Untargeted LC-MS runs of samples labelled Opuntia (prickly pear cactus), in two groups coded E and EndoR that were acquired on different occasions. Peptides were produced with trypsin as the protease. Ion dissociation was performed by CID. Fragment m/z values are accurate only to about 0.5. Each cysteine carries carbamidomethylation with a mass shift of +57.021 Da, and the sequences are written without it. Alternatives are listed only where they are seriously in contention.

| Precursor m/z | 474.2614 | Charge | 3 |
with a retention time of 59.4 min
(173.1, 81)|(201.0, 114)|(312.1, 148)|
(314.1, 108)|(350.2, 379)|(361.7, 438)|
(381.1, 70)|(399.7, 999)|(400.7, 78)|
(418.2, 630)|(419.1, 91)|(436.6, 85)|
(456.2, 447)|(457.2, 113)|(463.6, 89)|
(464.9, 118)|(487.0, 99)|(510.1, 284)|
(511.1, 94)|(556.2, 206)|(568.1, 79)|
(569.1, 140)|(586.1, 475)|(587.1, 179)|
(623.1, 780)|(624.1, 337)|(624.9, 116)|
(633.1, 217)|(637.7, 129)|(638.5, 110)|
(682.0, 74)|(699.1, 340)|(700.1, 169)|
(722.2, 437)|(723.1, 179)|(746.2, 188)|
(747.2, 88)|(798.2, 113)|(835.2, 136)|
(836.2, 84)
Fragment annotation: 173.1 (b2); 312.1 (y5(2+)); 350.2 (b7(2+)); 361.7 (y6(2+)); 381.1 (y3); 399.7 (b8(2+)); 418.2 (y7(2+)); 456.2 (b9(2+)); 487.0 (b5); 510.1 (y4); 511.1 (y4 iso1); 556.2 (b11(2+)); 568.1 (b6-H2O); 569.1 (b6-NH3); 586.1 (b6); 587.1 (b6 iso1); 623.1 (y5); 624.1 (y5 iso1); 637.7 (b12(2+)); 682.0 (b7-NH3); 699.1 (b7); 700.1 (b7 iso1); 722.2 (y6); 723.1 (y6 iso1); 798.2 (b8); 835.2 (y7); 836.2 (y7 iso1)
Match: TANEAVLVIEAYK
Reliability: 0.99
PTMs: none
Monoisotopic mass: 1419.7609 Da
Explained intensity: 83%
Bonds covered: 9 of 12
Stretches of unproven order: T1-A2, N3-A5